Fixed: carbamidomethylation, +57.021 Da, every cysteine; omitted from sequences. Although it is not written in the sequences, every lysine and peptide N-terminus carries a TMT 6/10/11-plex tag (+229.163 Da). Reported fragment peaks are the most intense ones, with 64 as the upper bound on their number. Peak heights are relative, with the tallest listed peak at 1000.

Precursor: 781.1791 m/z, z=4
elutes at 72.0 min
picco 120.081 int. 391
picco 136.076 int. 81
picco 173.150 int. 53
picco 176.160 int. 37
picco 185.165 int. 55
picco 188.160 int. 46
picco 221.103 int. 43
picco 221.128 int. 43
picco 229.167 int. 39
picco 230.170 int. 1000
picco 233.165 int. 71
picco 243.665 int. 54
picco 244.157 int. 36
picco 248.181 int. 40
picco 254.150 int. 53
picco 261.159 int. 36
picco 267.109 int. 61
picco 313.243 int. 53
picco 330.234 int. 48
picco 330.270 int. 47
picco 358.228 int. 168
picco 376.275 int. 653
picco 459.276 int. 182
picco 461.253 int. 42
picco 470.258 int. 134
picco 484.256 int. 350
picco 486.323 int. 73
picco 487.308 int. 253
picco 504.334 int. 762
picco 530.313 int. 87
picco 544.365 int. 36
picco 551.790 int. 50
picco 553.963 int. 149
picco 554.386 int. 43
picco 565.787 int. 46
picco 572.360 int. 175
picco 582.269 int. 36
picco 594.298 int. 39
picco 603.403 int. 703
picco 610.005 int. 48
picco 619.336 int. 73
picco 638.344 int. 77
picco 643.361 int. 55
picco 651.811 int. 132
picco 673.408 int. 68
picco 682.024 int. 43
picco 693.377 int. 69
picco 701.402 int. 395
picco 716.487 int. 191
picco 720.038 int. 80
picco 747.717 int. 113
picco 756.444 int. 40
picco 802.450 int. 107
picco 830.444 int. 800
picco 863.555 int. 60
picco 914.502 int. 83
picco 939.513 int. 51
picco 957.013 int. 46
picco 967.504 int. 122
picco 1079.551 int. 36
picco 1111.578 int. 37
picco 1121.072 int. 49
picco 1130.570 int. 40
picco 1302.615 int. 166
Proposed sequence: QTLEEHYGDKPVGMGGTFIVQK
Confidence: near certain
Could also be: nothing close
Molecular formula: C132[13C]12H228N31[15N]3O40S; Monoisotopic mass: 3120.6886 Da; Precursor error: -0.4 ppm; Observed mass: 3120.687 Da
Fragment ions: imm. F 120.08, imm. Y 136.08, intact tag 230.17, internal FI-28 233.17, y2-17^2 244.16, internal PVG 254.15, internal FI 261.16, internal EH 267.11, a1 330.23, b1 358.23, y1 376.28, b2 459.28, b6^2 484.26, y2-18 486.32, y2-17 487.31, y2 504.33, internal GDK 530.31, a3 544.37, b10^3 553.96, internal KPV 554.39, b7^2 565.79, b3 572.36, b8^2 594.30, y3 603.40, b12^3 619.34, b13^3 638.34, b9^2 651.81, a4 673.41, b14^3 682.02, internal YGDK 693.38, b4 701.40, y4 716.49, b16^3 720.04, a5 802.45, b5 830.44, y5 863.56, a6 939.51, b13^2 957.01, b6 967.50, b16^2 1079.55, b17-18^2 1121.07, b7 1130.57, b9 1302.62

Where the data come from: The biological source of the sample is Mus musculus. The sample: material: liver. Digest: trypsin. Measured on Q Exactive HF.